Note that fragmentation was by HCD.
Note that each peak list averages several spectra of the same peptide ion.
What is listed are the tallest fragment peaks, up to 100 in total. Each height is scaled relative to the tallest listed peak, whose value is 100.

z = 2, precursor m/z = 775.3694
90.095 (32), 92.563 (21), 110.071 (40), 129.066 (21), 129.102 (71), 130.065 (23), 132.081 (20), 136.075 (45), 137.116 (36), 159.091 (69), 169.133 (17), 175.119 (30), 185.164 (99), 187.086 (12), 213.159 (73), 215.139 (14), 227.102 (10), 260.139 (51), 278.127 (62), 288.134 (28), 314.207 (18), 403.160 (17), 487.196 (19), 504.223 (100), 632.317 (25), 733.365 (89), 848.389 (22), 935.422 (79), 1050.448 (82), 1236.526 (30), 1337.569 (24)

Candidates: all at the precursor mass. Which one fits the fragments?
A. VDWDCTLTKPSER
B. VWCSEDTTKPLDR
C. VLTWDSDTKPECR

Answer: C
Series b and y, matched ions: 1 for A, 2 for B and 12 for C.

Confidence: 99%
Fragment annotation:
159.091: W immonium
175.119: y1
185.164: a2
213.159: b2
215.139: LT internal
227.102: PE internal
260.139: TW-CO internal
278.127: y2
288.134: TW internal
314.207: b3
403.160: TWD internal
487.196: y4-NH3
504.223: y4
632.317: y5
733.365: y6
848.389: y7
935.422: y8
1050.448: y9
1236.526: y10
1337.569: y11